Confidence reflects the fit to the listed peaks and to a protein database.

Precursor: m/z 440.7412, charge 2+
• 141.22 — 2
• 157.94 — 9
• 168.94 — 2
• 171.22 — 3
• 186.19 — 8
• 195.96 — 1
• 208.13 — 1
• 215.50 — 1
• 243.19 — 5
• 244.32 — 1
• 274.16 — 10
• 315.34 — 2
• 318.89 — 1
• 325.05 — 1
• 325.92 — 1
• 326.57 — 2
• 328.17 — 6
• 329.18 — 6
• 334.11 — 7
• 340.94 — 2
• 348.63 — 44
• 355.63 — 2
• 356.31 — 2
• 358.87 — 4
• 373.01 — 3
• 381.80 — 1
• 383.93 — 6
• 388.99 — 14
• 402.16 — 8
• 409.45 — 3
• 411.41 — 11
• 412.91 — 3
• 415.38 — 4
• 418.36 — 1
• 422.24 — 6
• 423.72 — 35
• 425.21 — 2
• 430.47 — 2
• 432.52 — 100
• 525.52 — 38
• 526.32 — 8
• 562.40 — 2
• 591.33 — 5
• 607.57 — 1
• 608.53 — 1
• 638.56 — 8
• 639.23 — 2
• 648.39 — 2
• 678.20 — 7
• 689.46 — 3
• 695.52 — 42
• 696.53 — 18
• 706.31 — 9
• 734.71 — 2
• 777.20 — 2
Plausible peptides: {"NAGLNHVR": 0.99}
Matched intensity: 43% | Stretches of unproven order: none
Interpreted peaks: 186.19 b2+ | 243.19 b3+ | 274.16 y2+ | 348.63 y6++ | 356.31 b4+ | 383.93 y7++ | 411.41 y3+ | 525.52 y4+ | 638.56 y5+ | 689.46 b7-NH3+ | 695.52 y6+ | 696.53 y6+ iso1 | 706.31 b7+

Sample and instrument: Sample organism: Serendipita vermifera MAFF 305830. Recorded for this sample: method: 2D LC-MS/MS, LTQ Orbitrap. Protein cleavage by trypsin. Fragment masses are of low resolution, good to about 0.5 m/z.